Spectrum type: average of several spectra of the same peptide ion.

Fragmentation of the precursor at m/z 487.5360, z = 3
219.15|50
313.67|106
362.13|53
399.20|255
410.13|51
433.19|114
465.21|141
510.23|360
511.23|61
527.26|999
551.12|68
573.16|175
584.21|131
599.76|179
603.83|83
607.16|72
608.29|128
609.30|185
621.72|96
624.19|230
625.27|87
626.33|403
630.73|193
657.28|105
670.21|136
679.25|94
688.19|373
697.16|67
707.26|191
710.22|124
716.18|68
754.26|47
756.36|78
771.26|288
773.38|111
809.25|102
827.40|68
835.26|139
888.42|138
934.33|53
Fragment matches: 313.67 [y5 2+], 362.13 [b3-CH4SO], 399.20 [y3], 410.13 [M(ox)DF internal], 510.23 [y4-NH3], 527.26 [y4], 573.16 [b4], 599.76 [y9 2+], 609.30 [y5-NH3], 624.19 [b5-CH4SO], 625.27 [y10-CH4SO 2+], 626.33 [y5], 657.28 [y10 2+], 688.19 [b5], 756.36 [y6-NH3], 771.26 [b6-CH4SO], 773.38 [y6], 835.26 [b6], 888.42 [y7], 934.33 [b7]
Sequences that fit:
  M(ox)DYM(ox)DFVQSHR | 99%
Molecular formula: C61H89N17O21S2; Bonds covered: 7 of 10; Residues whose order the peaks leave open: Y3-M4, S9-R11

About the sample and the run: The origin of the sample is Zea mays. Dissociation method: CID.